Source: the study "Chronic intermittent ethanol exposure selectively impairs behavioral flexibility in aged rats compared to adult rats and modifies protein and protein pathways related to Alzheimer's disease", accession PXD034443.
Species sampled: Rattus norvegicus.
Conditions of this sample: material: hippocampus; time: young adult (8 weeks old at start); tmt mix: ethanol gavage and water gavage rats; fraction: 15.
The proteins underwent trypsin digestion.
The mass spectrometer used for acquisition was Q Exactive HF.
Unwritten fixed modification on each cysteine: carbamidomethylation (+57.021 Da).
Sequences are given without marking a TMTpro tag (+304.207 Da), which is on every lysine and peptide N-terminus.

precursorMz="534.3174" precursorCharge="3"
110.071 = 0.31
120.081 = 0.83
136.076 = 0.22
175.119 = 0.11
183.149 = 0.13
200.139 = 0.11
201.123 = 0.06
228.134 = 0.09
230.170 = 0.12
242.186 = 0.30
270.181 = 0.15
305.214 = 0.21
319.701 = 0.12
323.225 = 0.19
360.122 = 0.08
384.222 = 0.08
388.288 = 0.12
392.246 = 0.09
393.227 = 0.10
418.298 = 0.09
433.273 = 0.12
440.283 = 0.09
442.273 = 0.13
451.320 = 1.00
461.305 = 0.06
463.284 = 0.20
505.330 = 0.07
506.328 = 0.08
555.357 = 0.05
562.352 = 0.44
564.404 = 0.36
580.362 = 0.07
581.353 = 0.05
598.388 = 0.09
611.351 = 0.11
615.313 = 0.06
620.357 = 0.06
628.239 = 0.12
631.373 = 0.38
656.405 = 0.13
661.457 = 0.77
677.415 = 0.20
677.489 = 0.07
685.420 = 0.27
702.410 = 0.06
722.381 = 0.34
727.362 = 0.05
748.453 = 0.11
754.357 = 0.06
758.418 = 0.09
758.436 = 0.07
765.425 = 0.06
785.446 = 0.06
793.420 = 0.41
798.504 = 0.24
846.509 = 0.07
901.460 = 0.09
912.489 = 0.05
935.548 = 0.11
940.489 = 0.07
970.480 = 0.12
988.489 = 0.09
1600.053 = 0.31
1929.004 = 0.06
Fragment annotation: 451.320 is y1 +K | 564.404 is y2 +I | 661.457 is y3 +P | 440.283 is y5²⁺ +AF | 392.246 is b1 +S | 463.284 is b2 +A | 562.352 is b3 +V | 722.381 is b4 +C | 793.420 is b5 +A | 940.489 is b6 +F | 765.425 is a5 | 912.489 is a6 | 120.081 is imm(F) | 305.214 is cleaved tag
Best candidate: SAVCAFPIK
Confidence: 99%
Competing matches: none
PTMs: only the fixed ones
Calculated mass: 1599.9304 Da
Mass error: -0.0 ppm
Share of listed intensity explained: 45%
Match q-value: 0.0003
Residues the ladder does not order: none